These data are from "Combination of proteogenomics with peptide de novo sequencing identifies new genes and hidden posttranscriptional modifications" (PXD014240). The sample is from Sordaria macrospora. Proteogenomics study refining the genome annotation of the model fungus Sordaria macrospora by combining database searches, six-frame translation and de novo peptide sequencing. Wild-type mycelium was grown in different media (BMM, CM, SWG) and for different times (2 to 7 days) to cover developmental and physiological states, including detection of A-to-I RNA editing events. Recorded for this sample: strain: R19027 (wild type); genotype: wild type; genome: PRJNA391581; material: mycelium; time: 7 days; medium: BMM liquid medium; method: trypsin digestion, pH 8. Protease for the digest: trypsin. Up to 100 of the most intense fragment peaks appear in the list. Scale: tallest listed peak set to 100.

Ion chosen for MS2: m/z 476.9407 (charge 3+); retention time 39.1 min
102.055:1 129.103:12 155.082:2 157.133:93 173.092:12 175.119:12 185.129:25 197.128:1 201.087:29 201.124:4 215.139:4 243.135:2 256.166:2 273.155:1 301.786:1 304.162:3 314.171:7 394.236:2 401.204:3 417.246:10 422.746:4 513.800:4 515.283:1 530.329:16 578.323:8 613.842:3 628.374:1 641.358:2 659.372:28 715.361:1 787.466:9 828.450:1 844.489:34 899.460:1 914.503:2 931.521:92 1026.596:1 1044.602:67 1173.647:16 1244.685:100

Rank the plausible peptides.
AIAELSGKEILER
Certainty: confident

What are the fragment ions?
1244.685 = y11, 157.133 = a2, 931.521 = y8, 1044.602 = y9, 844.489 = y7, 201.087 = int AE, 659.372 = y5, 185.129 = b2, 1173.647 = y10, 530.329 = y4, 175.119 = y1, 173.092 = int AE-CO, 417.246 = y3, 787.466 = y6, 578.323 = y10-H2O²⁺, 314.171 = int IAE, 513.800 = y9-H2O²⁺, 422.746 = y7²⁺, 215.139 = int EL-CO, 201.124 = int LS, 613.842 = y11-H2O²⁺, 304.162 = y2, 401.204 = int AELS, 394.236 = y6²⁺, 641.358 = y5-H2O, 243.135 = int EL, 256.166 = b3, 102.055 = imm(E), 273.155 = int SGK, 1026.596 = y9-H2O

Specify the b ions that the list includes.
b2 and b3.

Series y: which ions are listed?
y1, y2, y3, y4, y5, y6, y7, y8, y9, y10 and y11.

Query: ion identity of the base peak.
The peak at m/z 1244.685 is y11: the last 11 residues (AELSGKEILER), charge 1+.